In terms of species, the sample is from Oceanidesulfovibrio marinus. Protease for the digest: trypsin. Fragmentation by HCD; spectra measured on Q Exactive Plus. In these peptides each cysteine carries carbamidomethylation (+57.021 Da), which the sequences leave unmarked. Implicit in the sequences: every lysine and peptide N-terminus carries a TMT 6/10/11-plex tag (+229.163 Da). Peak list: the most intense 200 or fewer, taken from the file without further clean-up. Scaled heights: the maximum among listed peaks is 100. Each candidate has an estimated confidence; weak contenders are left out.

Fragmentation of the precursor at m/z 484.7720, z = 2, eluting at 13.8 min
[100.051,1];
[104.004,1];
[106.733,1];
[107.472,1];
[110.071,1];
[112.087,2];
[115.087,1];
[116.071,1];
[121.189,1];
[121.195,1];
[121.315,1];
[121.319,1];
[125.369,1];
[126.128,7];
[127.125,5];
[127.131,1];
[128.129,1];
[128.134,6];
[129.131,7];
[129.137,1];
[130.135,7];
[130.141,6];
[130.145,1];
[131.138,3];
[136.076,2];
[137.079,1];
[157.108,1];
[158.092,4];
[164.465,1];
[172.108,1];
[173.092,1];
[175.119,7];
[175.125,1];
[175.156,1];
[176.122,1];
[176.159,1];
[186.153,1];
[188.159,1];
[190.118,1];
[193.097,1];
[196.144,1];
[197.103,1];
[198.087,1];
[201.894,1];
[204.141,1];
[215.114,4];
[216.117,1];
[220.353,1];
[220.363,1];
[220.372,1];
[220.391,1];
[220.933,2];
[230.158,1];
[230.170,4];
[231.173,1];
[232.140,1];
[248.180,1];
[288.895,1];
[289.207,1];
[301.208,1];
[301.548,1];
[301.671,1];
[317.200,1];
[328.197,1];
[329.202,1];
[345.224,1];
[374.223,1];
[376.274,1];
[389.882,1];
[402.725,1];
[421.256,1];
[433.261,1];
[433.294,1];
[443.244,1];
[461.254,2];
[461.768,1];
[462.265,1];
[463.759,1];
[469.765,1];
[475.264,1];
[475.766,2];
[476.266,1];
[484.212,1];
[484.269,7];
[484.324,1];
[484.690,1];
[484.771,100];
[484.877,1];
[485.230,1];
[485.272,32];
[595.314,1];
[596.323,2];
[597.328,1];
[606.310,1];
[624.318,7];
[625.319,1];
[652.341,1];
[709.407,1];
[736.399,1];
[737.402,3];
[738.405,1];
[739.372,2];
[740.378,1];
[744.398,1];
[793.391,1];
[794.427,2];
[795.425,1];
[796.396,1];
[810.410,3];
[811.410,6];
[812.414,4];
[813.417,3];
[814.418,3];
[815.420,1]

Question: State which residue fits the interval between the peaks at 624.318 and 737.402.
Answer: Here the gap is 113.084, a match for leucine or isoleucine (L/I) with its residue mass of 113.084.

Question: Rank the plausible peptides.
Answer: SGSYLGR - 99%

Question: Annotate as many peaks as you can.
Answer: 484.771 prec²⁺, 485.272 prec²⁺ 13C, 175.119 y1, 130.135 tag reporter, 129.131 tag reporter, 126.128 tag reporter, 624.318 b4, 128.134 tag reporter, 130.141 tag reporter, 127.125 tag reporter, 158.092 y1-NH3, 215.114 y2-NH3, 230.170 tag ion, 737.402 b5, 131.138 tag reporter, 475.766 prec-H2O²⁺, 461.254 b3, 794.427 b6, 596.323 a4, 136.076 Imm-Y, 112.087 Imm-R-NH3, 625.319 b4 13C, 652.341 y6, 317.200 b1, 738.405 b5 13C, 328.197 y3-NH3, 289.207 a1, 709.407 a5, 232.140 y2, 476.266 prec-H2O²⁺ 13C, 127.131 tag reporter, 129.137 tag reporter, 128.129 tag reporter, 374.223 b2, 795.425 b6 13C, 345.224 y3, 433.261 a3, 443.244 b3-H2O, 231.173 tag ion 13C, 606.310 b4-H2O, 157.108 y1-H2O, 176.122 y1 13C, 216.117 y2-NH3 13C, 595.314 y5, 597.328 a4 13C, 329.202 y3-NH3 13C, 137.079 Imm-Y 13C, 130.145 tag reporter

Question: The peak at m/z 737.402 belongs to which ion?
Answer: The m/z 737.402 peak is b5, meaning the first 5 residues (SGSYL), charge 1+.

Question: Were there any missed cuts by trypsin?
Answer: No, none.

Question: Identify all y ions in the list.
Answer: y1, y2, y3, y5 and y6.

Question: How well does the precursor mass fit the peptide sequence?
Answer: Computed m/z 484.7718, giving +0.5 ppm error.